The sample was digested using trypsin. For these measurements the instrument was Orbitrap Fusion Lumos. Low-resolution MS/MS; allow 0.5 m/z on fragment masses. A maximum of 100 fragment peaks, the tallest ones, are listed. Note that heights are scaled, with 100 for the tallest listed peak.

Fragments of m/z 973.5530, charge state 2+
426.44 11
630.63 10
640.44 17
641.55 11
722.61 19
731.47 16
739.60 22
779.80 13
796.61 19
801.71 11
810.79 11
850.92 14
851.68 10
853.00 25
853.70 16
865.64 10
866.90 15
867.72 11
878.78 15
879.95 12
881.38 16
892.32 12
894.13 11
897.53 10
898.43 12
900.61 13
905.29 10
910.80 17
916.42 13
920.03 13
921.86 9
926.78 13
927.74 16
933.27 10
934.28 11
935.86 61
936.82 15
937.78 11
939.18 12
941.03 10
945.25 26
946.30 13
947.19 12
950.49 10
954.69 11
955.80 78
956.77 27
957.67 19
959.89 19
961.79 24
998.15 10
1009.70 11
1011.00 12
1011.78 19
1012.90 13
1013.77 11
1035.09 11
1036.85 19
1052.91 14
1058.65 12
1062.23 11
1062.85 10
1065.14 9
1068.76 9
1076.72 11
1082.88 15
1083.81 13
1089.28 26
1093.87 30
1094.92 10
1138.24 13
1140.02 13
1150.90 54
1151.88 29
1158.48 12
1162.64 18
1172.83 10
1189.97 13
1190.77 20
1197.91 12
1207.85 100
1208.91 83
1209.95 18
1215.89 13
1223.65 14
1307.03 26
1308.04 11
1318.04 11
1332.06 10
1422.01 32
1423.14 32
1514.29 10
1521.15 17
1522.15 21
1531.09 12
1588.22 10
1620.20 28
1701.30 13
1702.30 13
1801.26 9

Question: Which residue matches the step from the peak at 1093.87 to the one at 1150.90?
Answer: A gap of 57.03 fits glycine (G), residue mass 57.02.

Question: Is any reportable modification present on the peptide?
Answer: Nope.

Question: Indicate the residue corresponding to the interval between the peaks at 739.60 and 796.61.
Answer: Observed 57.01, residue mass 57.02, matched to glycine (G).

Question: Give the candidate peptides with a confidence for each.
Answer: NLVVVDVGGGTGFTTLGIVK
Confidence: high

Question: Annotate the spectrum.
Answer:
ion	m/z
y6	630.63
y8	878.78
y9	935.86
y10	1036.85
y11	1093.87
y12	1150.90
y13	1207.85
y14	1307.03
y15	1422.01
y16	1521.15
y17	1620.20
y17^2	810.79
b4	426.44
b6	640.44
b7	739.60
b8	796.61
b9	853.70
b10	910.80
b11	1011.78
b12	1068.76
b13	1215.89
b16	1531.09
b17	1588.22
b7-NH3	722.61
b8-NH3	779.80
b13-H2O	1197.91
b18 or y18-H2O	1701.30
y9 13C	936.82
b11 13C	1012.90
y11 13C	1094.92
y12 13C	1151.88
y13 13C	1208.91
y14 13C	1308.04
y15 13C	1423.14

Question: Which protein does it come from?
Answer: MPBQ/MBSQ family SAM-binding methyltransferase profile domain-containing protein (SELMODRAFT_130062, D8T1L3), residues 73 to 92; number of other genes with the same peptide: 1.

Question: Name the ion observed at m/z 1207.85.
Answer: Identity of m/z 1207.85: y13 - the last 13 residues (GGGTGFTTLGIVK), charge 1+.

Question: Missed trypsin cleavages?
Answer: None were missed.

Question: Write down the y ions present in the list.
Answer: y6, y8, y9, y10, y11, y12, y13, y14, y15, y16 and y17.